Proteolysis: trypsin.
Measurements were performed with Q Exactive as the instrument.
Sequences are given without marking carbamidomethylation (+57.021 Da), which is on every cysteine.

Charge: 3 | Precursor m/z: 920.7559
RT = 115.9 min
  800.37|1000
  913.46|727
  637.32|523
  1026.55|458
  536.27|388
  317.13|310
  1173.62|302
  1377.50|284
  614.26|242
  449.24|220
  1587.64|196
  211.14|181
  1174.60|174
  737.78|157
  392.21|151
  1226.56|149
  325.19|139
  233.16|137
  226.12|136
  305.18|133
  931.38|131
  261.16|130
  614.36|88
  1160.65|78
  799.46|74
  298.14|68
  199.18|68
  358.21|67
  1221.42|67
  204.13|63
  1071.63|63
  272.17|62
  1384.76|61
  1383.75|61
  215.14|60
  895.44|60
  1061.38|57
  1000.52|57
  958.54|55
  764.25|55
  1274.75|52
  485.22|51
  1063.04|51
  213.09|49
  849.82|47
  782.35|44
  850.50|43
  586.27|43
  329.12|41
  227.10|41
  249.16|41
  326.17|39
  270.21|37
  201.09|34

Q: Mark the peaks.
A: int(AE) (201.09), y2 (204.13), int(PL) (211.14), int(DP) (213.09), int(LF-CO) (233.16), int(LF) (261.16), int(PAE) (298.14), y3 (305.18), b3 (317.13), int(DPL) (326.17), int(PLF) (358.21), y4 (392.21), y5 (449.24), b5 (485.22), y6 (536.27), a6 (586.27), b6 (614.26), y7 (637.32), y8 (800.37), y9-H2O (895.44), y9 (913.46), b8 (931.38), y10 (1026.55), y11 (1173.62), b12 (1377.50), y13 (1383.75), y13 isotope (1384.76), b14 (1587.64)

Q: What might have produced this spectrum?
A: GVCPAEWMDSEDPLFILYTSGSTGK [firm, 99%]

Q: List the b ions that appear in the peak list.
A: b3, b5, b6, b8, b12 and b14.

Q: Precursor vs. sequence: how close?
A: The calculated m/z is 920.7559, so the error is 0.0 ppm.

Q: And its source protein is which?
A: Acetyl-coenzyme A synthetase (acsA, Q1D030), residues 245 to 269.

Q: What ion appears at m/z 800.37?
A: m/z 800.37 corresponds to y8, i.e. the last 8 residues (YTSGSTGK), charge 1+.